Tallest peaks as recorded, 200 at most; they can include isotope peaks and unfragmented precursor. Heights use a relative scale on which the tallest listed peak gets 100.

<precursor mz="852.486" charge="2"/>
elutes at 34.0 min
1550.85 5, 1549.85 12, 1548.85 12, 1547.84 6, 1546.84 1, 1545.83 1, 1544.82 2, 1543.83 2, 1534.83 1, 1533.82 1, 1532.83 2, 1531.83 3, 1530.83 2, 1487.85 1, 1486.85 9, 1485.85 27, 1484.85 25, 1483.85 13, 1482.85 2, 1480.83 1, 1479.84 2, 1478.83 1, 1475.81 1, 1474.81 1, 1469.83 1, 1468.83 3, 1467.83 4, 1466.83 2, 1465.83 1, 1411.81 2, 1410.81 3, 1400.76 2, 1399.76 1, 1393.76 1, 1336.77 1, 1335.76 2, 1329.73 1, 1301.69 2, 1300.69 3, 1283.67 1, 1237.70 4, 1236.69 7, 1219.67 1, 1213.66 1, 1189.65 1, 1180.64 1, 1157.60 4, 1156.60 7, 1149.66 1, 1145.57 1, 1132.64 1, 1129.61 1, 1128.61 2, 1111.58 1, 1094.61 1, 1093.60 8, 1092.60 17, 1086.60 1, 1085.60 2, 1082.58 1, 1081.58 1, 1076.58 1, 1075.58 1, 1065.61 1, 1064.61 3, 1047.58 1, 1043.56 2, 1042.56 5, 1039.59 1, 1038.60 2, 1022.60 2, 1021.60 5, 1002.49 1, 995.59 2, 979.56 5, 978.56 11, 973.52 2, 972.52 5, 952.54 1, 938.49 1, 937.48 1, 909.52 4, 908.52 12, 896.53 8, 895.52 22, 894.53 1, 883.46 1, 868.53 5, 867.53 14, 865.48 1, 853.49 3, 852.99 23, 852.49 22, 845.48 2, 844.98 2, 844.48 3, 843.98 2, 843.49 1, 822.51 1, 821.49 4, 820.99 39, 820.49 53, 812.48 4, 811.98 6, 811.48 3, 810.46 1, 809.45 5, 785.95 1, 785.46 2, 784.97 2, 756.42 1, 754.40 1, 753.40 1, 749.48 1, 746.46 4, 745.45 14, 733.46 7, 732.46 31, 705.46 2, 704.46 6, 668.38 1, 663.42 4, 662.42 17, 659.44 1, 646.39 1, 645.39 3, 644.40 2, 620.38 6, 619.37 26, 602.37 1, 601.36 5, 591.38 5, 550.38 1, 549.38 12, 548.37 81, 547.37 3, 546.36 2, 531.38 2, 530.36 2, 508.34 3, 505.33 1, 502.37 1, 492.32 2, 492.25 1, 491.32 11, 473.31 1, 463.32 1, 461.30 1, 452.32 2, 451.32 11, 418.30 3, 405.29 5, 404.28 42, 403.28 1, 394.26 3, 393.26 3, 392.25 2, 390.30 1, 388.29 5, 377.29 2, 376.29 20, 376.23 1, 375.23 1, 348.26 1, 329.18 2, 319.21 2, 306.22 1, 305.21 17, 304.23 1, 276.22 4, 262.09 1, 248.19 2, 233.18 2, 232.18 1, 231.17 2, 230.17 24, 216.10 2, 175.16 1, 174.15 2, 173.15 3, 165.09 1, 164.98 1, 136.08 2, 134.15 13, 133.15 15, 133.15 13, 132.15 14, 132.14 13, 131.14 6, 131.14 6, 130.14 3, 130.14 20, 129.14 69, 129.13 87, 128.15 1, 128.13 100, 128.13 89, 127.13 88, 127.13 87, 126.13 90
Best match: [+304.2071]-VSQLYM[+15.9949]NPK[+304.2071]
Probability: 0.99
Chemical formula: C64[13C]14H128N14[15N]4O21S; Theoretical neutral mass: 1702.9573 Da; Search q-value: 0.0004; Protein: Glycogen phosphorylase, liver form (PYGL, P06737); Observed mass: 1702.957 Da; Order not fixed by the main ion series: none
Annotation: 126.13 (tag reporter); 127.13 (tag reporter); 127.13 (tag reporter); 128.13 (tag reporter); 128.13 (tag reporter); 129.13 (tag reporter); 129.14 (tag reporter); 130.14 (tag reporter); 130.14 (tag reporter); 131.14 (tag reporter); 131.14 (tag reporter); 132.14 (tag reporter); 132.15 (tag reporter); 133.15 (tag reporter); 133.15 (tag reporter); 134.15 (tag reporter); 136.08 (imm. Y); 216.10 (internal SQ); 262.09 (internal M[+15.9949]N); 305.21 (cleaved tag); 306.22 (cleaved tag+i); 329.18 (internal SQL); 376.29 (a1); 377.29 (a1+i); 404.28 (b1); 405.29 (b1+i); 451.32 (y1); 452.32 (y1+i); 463.32 (a2); 473.31 (b2-H2O); 491.32 (b2); 492.25 (internal SQLY); 492.32 (b2+i); 530.36 (y2-H2O); 548.37 (y2); 549.38 (y2+i); 550.38 (y2+2i); 591.38 (a3); 601.36 (b3-H2O); 602.37 (b3-H2O+i); 619.37 (b3); 620.38 (b3+i); 644.40 (y3-H2O); 645.39 (y3-NH3); 646.39 (y3-NH3+i); 662.42 (y3); 663.42 (y3+i); 704.46 (a4); 705.46 (a4+i); 732.46 (b4); 733.46 (b4+i); 745.45 (y4-CH4SO); 746.46 (y4-CH4SO+i); 809.45 (y4); 810.46 (y4+i); 820.49 (precursor-CH4SO²⁺); 820.99 (precursor-CH4SO²⁺+i); 821.49 (precursor-CH4SO²⁺+2i); 843.49 (precursor-H2O²⁺); 843.98 (precursor-NH3²⁺); 844.48 (precursor-NH3²⁺+i); 844.98 (precursor-NH3²⁺+2i); 845.48 (precursor-NH3²⁺+3i); 852.49 (precursor²⁺); 852.99 (precursor²⁺+i); 853.49 (precursor²⁺+2i); 867.53 (a5); 868.53 (a5+i); 895.52 (b5); 896.53 (b5+i); 908.52 (y5-CH4SO); 909.52 (y5-CH4SO+i); 972.52 (y5); 973.52 (y5+i); 978.56 (b6-CH4SO); 979.56 (b6-CH4SO+i); 1021.60 (y6-CH4SO); 1022.60 (y6-CH4SO+i); 1042.56 (b6); 1043.56 (b6+i); 1085.60 (y6); 1086.60 (y6+i); 1092.60 (b7-CH4SO); 1093.60 (b7-CH4SO+i); 1094.61 (b7-CH4SO+2i); 1128.61 (a7); 1129.61 (a7+i); 1149.66 (y7-CH4SO); 1156.60 (b7); 1157.60 (b7+i); 1189.65 (b8-CH4SO); 1213.66 (y7); 1236.69 (y8-CH4SO); 1237.70 (y8-CH4SO+i); 1283.67 (y8-NH3); 1300.69 (y8); 1301.69 (y8+i)

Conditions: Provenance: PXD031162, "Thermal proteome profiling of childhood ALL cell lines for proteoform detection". Source organism: Homo sapiens. Experimental condition: material: cells; health: childhood B cell precursor acute lymphoblastic leukemia; extract: soluble protein after heat treatment; fraction: 56. The digest was prepared with trypsin. Recorded with HCD fragmentation (instrument: Q Exactive HF).